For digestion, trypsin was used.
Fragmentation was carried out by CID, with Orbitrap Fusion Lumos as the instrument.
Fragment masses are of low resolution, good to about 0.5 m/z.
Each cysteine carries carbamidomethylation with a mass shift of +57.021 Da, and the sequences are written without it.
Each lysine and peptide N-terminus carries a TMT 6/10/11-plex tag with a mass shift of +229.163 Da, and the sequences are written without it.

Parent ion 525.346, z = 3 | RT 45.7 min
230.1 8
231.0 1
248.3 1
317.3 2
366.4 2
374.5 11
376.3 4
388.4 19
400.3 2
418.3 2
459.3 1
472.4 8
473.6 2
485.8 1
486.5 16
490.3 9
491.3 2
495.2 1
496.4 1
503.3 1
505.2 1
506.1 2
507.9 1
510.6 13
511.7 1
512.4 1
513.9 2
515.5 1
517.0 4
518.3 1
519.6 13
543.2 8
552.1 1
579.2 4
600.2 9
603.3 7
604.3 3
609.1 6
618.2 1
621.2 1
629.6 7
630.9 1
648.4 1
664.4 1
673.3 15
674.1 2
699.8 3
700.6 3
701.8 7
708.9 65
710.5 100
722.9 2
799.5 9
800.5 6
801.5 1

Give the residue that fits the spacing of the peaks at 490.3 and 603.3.
The distance between the peaks is 113.0, which fits the residue mass of leucine or isoleucine (L/I), 113.1.

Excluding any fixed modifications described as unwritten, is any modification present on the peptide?
No modification to report.

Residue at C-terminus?
Residue: lysine (K).

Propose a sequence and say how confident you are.
STKPVLNK
ID confidence: 0.99

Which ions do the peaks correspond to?
- y1, 376.3
- b3(2+), 388.4
- b5(2+), 486.5
- y2, 490.3
- y2 M+1, 491.3
- parent-H2O(3+), 519.6
- y6(2+), 579.2
- b7(2+), 600.2
- y3, 603.3
- y7(2+), 629.6
- y5, 799.5
- y5 M+1, 800.5

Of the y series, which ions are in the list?
y1, y2, y3, y5, y6 and y7.